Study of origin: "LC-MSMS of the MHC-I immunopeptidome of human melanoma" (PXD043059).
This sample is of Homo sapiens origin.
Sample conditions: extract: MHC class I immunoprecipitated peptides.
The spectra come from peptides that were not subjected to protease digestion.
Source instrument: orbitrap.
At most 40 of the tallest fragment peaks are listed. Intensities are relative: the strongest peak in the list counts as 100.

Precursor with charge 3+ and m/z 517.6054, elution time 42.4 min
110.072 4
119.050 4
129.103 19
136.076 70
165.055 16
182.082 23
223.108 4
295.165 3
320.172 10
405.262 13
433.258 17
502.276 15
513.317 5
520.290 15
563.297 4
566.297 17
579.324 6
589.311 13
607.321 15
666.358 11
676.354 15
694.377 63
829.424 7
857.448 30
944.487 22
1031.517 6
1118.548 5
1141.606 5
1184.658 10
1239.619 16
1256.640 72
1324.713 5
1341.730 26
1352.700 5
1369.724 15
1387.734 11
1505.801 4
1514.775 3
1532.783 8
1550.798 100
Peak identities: {"182.082": "y1 +Y", "295.165": "y2 +L", "566.297": "y4 +RD", "857.448": "y6 +YK", "944.487": "y7 +S", "1031.517": "y8 +S", "1118.548": "y9 +S", "320.172": "b2 +RY", "433.258": "b3 +I", "520.290": "b4 +S", "607.321": "b5 +S", "1141.606": "b9", "1256.640": "b10 +D", "1369.724": "b11 +L", "502.276": "b4-H2O", "589.311": "b5-H2O", "1239.619": "b10-NH3", "1352.700": "b11-NH3", "405.262": "a3", "579.324": "a5", "1341.730": "a11", "1550.798": "parent", "513.317": "int(KRDL)", "563.297": "int(YKRD)", "136.076": "immonium Y"}
Suggested sequence: RYISSSYKRDLY
Estimated confidence: 99%
Could also be: nothing close
Modified residues: none; Explained intensity: 74%; Cleavages seen: 9 of 11; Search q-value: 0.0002; Neutral mass: 1549.794 Da